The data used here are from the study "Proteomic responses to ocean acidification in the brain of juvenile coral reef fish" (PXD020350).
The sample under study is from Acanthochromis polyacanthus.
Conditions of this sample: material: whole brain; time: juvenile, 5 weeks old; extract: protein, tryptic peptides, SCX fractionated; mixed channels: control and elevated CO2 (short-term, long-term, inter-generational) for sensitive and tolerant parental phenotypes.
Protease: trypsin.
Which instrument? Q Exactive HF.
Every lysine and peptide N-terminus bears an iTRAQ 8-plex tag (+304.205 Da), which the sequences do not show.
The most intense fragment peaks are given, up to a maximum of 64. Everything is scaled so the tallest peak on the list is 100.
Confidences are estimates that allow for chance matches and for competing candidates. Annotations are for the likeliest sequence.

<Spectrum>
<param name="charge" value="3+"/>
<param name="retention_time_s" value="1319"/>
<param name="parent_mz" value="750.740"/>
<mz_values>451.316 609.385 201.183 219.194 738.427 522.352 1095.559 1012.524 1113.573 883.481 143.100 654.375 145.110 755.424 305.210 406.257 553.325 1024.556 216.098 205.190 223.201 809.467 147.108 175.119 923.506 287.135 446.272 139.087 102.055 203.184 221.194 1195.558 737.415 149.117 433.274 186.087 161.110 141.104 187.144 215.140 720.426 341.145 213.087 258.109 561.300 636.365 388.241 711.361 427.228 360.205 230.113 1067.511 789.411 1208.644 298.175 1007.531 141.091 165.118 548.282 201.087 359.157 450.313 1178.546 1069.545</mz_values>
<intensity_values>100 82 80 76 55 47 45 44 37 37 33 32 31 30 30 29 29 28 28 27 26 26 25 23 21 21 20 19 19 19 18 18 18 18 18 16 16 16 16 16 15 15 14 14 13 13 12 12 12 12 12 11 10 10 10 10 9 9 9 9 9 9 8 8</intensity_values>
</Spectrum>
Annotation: {"imm E": 102.06, "int(NA)": 186.09, "int(TI-CO)": 187.14, "int(AE)": 201.09, "int(TI)": 215.14, "int(TN)": 216.10, "int(TQ)": 230.11, "int(QE)": 258.11, "int(TNA)": 287.14, "tag ion": 305.21, "int(TQE-H2O)": 341.15, "int(TQE)": 359.16, "b1": 406.26, "y1": 451.32, "y2": 522.35, "b2": 553.33, "y3": 609.39, "b3-H2O": 636.37, "b3": 654.38, "y4-H2O": 720.43, "b4-H2O": 737.42, "y4": 738.43, "b4": 755.42, "y5": 809.47, "b5": 883.48, "y6": 923.51, "y7-NH3": 1007.53, "b6": 1012.52, "y7": 1024.56, "b7-H2O": 1095.56, "b7": 1113.57, "b8-H2O": 1208.64}
Leading candidate: TFTTQETITNAESAK
Match probability: 99%
Elemental formula: C83[13C]14H160N24[15N]2O34; Matched intensity: 59%; Bonds covered: 14 of 14; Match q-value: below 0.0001; Neutral mass: 2249.198 Da